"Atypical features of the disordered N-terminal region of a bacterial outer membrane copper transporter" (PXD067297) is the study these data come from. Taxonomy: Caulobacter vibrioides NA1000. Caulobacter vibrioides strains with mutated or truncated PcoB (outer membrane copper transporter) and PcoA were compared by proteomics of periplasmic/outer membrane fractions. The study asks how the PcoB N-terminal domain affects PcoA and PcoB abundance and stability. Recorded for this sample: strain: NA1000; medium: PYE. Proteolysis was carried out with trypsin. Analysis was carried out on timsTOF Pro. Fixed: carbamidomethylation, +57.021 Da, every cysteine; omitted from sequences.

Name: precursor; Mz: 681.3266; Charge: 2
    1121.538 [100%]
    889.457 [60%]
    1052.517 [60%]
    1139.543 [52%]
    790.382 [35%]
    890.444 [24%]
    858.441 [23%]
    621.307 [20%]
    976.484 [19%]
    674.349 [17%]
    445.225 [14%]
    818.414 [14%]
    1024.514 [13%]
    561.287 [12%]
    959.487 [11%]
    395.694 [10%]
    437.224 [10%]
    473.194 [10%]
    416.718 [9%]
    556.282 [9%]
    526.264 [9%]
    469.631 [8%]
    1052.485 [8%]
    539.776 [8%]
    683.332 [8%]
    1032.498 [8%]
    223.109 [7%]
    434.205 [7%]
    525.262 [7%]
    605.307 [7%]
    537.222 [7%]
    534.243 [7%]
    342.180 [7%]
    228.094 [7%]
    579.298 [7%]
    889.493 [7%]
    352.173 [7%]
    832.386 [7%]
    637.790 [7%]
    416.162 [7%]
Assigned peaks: {"223.109": "y2+ +FG", "473.194": "y4+ +YS", "790.382": "b9+", "395.694": "b9++", "889.457": "b10+ +V", "445.225": "b10++", "1052.517": "b11+ +Y", "1139.543": "b12+ +S", "1121.538": "b12-H2O+", "1024.514": "a11+"}
ID: APGAHGAIDVYSFG [uncertain, 55%]; or something unlisted [uncertain, 45%]
Precursor neutral mass: 1360.639 Da